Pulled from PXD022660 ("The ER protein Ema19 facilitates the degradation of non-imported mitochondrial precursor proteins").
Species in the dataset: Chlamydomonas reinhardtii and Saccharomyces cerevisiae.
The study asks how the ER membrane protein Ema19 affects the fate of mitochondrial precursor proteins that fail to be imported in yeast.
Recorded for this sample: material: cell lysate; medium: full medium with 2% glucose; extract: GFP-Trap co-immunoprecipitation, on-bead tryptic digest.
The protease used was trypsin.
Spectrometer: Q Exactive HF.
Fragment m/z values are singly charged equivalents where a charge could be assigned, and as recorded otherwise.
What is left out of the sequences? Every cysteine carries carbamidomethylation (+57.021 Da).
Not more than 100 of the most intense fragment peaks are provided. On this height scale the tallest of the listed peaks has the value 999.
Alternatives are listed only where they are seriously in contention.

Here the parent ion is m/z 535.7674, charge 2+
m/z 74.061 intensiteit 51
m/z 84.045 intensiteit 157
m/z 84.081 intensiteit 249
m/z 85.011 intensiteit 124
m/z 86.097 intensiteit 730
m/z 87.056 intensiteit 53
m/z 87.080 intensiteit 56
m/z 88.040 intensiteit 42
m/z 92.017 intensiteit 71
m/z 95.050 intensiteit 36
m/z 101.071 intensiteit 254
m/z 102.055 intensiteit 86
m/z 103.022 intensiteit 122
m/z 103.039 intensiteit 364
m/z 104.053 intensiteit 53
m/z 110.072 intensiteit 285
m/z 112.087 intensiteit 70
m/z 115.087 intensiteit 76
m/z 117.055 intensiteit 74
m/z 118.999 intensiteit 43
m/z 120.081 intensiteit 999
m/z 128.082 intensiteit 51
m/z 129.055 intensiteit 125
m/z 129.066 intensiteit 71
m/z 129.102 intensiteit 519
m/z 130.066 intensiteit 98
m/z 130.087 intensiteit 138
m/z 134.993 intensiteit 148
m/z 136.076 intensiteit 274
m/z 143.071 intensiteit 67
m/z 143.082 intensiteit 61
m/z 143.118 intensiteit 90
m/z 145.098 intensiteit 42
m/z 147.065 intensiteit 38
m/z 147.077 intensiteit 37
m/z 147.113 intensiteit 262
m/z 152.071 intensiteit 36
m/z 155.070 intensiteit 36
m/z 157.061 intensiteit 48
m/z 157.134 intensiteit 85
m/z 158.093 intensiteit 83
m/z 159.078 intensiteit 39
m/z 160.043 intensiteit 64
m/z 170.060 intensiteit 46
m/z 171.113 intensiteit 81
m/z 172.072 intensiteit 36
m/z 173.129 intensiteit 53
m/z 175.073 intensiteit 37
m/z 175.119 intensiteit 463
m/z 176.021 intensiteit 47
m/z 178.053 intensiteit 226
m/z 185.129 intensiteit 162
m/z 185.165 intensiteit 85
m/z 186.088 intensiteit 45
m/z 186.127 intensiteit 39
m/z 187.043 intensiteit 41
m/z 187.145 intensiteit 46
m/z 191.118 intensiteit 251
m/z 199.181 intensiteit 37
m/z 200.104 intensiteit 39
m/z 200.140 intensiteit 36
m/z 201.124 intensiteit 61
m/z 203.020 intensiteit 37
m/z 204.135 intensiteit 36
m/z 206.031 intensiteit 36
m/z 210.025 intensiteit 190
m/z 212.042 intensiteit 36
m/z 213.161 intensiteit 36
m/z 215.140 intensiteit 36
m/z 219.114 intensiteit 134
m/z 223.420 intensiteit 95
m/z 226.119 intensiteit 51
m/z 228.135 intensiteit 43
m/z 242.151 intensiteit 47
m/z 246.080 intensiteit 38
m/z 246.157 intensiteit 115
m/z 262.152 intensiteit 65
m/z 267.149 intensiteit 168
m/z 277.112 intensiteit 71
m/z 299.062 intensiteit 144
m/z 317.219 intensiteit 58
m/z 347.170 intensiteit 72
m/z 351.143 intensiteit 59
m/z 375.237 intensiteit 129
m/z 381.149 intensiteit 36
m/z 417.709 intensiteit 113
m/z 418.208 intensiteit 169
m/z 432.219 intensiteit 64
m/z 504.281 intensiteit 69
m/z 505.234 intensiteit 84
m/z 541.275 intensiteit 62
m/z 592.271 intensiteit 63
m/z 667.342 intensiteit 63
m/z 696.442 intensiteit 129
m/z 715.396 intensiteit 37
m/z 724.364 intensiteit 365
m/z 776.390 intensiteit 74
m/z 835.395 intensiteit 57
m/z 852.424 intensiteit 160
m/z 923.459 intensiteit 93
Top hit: FAQGYELSR (secure, 99%)
Modified residues: none
Monoisotopic mass: 1069.5193 Da
Mass error: +0.9 ppm
Intensity explained: 42%
Species: Saccharomyces cerevisiae
Neutral mass: 1069.520 Da
Peak identities:
84.045 → imm(E-H2O)
86.097 → imm(L/I)
101.071 → imm(Q)
102.055 → imm(E)
112.087 → imm(R-NH3)
120.081 → imm(F)
136.076 → imm(Y)
158.093 → y1-NH3
175.119 → y1
191.118 → a2
219.114 → b2
262.152 → y2
347.170 → b3
375.237 → y3
417.709 → y7-H2O^2+
418.208 → y7-NH3^2+
504.281 → y4
667.342 → y5
724.364 → y6
835.395 → y7-NH3
852.424 → y7
923.459 → y8